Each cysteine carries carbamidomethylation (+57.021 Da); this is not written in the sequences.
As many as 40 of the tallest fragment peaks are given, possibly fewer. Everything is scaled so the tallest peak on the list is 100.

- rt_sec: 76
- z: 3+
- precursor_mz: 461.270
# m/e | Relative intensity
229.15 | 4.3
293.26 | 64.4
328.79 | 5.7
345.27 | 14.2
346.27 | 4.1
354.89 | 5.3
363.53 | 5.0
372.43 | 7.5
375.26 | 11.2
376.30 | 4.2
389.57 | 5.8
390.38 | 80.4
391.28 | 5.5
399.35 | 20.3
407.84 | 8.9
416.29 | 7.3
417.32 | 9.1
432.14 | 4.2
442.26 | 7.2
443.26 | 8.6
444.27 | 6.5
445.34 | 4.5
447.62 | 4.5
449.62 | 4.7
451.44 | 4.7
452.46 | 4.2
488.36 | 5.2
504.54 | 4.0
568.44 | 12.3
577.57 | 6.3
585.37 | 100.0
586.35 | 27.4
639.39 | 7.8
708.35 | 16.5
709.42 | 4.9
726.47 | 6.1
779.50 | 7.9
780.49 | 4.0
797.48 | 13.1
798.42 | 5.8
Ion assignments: 229.15 = b2, 293.26 = y5 2+, 328.79 = y6 2+, 372.43 = y7 2+, 375.26 = y3, 390.38 = b8-H2O 2+, 407.84 = y8 2+, 488.36 = y4, 568.44 = b5, 577.57 = y11 2+, 585.37 = y5, 586.35 = y5 isotope, 639.39 = b6, 726.47 = b7, 779.50 = b8-H2O, 780.49 = b8-H2O isotope, 797.48 = b8, 798.42 = b8 isotope
Assignment: IDLLLASAPLAER
Certainty: high
Chemical formula: C62H108N16O19; Theoretical neutral mass: 1380.7977 Da; Matched intensity: 71%; Cleavages seen: 7 of 12; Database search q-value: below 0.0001; Precursor neutral mass: 1380.788 Da; Order not shown by the fragments: I1-D2, A11-R13

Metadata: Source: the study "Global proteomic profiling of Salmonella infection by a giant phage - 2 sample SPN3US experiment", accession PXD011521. Digested with trypsin. The peptides were measured on LTQ Orbitrap Velos. Fragments were measured at unit resolution, so match them within 0.5 m/z.